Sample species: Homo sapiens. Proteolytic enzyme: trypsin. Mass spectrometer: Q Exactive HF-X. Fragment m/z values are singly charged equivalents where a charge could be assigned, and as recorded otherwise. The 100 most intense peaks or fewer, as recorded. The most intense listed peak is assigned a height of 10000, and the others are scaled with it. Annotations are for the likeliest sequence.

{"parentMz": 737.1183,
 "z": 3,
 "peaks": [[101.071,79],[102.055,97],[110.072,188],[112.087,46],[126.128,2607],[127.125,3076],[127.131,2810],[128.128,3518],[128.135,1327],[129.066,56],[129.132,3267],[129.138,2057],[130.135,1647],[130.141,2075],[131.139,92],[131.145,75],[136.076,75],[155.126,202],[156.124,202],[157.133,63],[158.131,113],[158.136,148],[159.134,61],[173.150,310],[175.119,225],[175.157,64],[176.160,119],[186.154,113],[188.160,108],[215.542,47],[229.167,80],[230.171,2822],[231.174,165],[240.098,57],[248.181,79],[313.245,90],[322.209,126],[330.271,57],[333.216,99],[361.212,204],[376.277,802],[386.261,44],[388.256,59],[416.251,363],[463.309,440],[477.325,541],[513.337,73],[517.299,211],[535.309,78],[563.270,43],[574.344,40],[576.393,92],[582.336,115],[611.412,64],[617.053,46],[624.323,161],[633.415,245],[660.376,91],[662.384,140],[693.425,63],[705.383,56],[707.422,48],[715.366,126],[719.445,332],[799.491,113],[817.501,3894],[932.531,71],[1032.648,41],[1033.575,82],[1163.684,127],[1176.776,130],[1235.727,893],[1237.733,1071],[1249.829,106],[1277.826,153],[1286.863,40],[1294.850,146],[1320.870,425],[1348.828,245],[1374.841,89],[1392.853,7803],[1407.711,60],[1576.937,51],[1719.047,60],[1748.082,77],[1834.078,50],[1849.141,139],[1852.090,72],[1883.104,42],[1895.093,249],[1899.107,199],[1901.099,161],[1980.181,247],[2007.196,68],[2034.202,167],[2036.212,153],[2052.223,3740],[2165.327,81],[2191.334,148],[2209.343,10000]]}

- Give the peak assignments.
  y1 +K[TMT6plex] = 376.277, y2 +S = 463.309, y3 +L = 576.393, y4 +G = 633.415, y6 +PS = 817.501, y7 +D = 932.531, y8 +T = 1033.575, y10 +K[TMT6plex]K[TMT6plex] = 1748.082, y11 +T = 1849.141, y11+++ = 617.053, b1 +[TMT6plex]-M = 361.212, b4 +TK[TMT6plex]K[TMT6plex] = 1176.776, b5 +T = 1277.826, b6 +D = 1392.853, b8 +PS = 1576.937, b11 +GLS = 1834.078, y6-H2O = 799.491, b6-H2O = 1374.841, a1 = 333.216, a5 = 1249.829, prec = 2209.343, int. K[TMT6plex]TD = 574.344, cleaved tag = 230.171, reporter = 126.128, reporter = 127.125, reporter = 127.131, reporter = 128.128, reporter = 128.135, reporter = 129.132, reporter = 129.138, reporter = 130.135, reporter = 130.141, reporter = 131.139, reporter = 131.145, cleaved tag 13C = 231.174

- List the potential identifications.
  [TMT6plex]-MTK[TMT6plex]K[TMT6plex]TDPSGLSK[TMT6plex]
ID confidence: 0.99
Runners-up: -